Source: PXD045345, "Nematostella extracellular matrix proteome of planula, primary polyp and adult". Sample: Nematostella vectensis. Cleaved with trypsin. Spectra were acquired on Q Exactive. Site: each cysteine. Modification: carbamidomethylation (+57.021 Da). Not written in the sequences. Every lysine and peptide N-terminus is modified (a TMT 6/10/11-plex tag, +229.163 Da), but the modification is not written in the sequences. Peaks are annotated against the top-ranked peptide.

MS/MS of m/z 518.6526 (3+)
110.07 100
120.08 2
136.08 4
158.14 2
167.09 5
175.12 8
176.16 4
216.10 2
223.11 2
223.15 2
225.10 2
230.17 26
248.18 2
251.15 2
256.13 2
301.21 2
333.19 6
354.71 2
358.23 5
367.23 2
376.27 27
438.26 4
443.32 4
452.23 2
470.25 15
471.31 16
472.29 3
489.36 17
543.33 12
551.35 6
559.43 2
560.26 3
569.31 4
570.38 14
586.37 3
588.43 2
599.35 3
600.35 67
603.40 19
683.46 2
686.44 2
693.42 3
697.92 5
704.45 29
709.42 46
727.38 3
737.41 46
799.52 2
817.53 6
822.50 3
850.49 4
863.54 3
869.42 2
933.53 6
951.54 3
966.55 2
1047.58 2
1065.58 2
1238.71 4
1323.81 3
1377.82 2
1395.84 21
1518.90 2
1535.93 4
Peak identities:
- 110.07: H immonium
- 216.10: int TN
- 223.15: int HL-28
- 230.17: cleaved tag
- 251.15: int HL
- 376.27: y1
- 472.29: b2
- 489.36: y2
- 543.33: b3
- 586.37: y3-17
- 600.35: b4
- 603.40: y3
- 686.44: y4-18
- 704.45: y4
- 709.42: a5
- 737.41: b5
- 799.52: y5-18
- 817.53: y5
- 822.50: a6
- 850.49: b6
- 933.53: b7-18
- 951.54: b7
- 1047.58: b8-18
- 1065.58: b8
Best candidate: ELAGHLTNLK
Match confidence: 99%
Formula: C64[13C]8H122N16[15N]2O19
Calculated monoisotopic mass: 1552.9343 Da
Mass error: +1.1 ppm
Intensity explained: 70%
Bond coverage: 8 of 9
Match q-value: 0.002
Observed mass: 1552.936 Da
Order taken from the database: E1-L2